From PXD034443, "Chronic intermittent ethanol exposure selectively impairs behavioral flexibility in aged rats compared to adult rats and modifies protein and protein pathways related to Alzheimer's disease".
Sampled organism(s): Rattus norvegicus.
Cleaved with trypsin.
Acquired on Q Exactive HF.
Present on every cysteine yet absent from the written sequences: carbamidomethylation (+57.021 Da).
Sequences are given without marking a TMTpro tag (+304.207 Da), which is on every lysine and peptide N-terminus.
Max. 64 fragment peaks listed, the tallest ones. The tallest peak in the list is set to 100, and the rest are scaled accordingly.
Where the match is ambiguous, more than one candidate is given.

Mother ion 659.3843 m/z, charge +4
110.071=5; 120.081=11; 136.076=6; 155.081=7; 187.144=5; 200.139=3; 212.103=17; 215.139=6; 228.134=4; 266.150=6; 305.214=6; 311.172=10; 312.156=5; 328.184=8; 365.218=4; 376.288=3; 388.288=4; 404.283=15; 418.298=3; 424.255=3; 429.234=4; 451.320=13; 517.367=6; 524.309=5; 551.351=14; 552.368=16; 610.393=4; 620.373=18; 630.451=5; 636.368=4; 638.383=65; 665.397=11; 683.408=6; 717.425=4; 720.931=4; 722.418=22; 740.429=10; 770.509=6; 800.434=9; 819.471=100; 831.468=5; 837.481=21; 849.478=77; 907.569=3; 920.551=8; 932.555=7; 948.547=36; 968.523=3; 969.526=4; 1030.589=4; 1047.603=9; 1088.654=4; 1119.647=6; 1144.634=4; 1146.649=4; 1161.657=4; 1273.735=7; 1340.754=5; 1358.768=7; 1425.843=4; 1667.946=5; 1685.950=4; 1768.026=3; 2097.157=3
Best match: not identified
Neutral mass: 2633.508 Da